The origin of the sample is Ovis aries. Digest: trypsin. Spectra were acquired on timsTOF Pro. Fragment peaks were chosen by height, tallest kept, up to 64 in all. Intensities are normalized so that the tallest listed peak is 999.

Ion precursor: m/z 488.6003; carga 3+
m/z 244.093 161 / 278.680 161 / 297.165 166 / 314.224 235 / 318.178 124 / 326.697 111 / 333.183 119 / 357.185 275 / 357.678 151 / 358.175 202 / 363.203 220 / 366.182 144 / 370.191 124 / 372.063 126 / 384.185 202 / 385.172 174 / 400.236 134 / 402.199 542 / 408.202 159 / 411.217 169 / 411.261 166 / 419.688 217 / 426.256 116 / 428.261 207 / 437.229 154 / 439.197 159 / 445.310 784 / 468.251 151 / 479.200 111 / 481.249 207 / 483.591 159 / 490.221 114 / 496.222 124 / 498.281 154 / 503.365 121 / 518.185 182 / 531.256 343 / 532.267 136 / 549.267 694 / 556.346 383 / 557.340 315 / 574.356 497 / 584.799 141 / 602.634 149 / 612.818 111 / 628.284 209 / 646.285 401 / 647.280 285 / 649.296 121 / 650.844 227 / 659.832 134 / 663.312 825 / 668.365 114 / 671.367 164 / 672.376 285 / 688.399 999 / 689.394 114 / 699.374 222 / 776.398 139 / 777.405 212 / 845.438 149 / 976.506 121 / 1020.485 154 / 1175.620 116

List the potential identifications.
KGTDFNLNELKGK 0.99

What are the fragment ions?
445.310 (y4), 574.356 (y5 +E), 688.399 (y6 +N), 402.199 (b4), 549.267 (b5 +F), 663.312 (b6 +N), 776.398 (b7 +L), 556.346 (y5-H2O), 278.680 (y5-H2O^2+), 671.367 (y6-NH3), 659.832 (y12-NH3^2+), 384.185 (b4-H2O), 385.172 (b4-NH3), 531.256 (b5-H2O), 646.285 (b6-NH3), 244.093 (int. NE)

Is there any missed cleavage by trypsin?
Missed after K1 and K11; count 2.